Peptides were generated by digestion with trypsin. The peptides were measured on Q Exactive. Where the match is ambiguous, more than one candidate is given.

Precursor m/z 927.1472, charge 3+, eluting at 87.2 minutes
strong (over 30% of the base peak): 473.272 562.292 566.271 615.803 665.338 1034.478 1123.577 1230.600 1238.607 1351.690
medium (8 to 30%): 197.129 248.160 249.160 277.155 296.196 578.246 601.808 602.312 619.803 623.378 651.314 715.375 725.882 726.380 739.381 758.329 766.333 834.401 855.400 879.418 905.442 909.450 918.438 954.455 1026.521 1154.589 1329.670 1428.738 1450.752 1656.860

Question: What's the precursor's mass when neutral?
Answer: The neutral mass is 2778.420 Da, from (m/z − 1.00728) × 3.

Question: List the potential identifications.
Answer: YIDGEKQAEPVVVLDPVSTHEPQTK
Chance of being right: 99%

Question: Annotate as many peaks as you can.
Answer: 197.129 = int. PV; 248.160 = y2; 249.160 = a2; 277.155 = b2; 296.196 = int. PVV; 473.272 = y4; 562.292 = y10++; 566.271 = b10++; 578.246 = b5; 602.312 = y5; 615.803 = b11++; 619.803 = y11++; 623.378 = int. PVVVLD; 651.314 = int. PVSTHE; 665.338 = b12++; 725.882 = y13++; 726.380 = y13++ iso1; 739.381 = y6; 834.401 = b7; 905.442 = b8; 909.450 = y8-H2O; 1026.521 = y9; 1034.478 = b9; 1123.577 = y10; 1230.600 = b11; 1238.607 = y11; 1329.670 = b12; 1351.690 = y12; 1428.738 = b13; 1450.752 = y13; 1656.860 = b15

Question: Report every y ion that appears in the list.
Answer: y2, y4, y5, y6, y9, y10, y11, y12 and y13.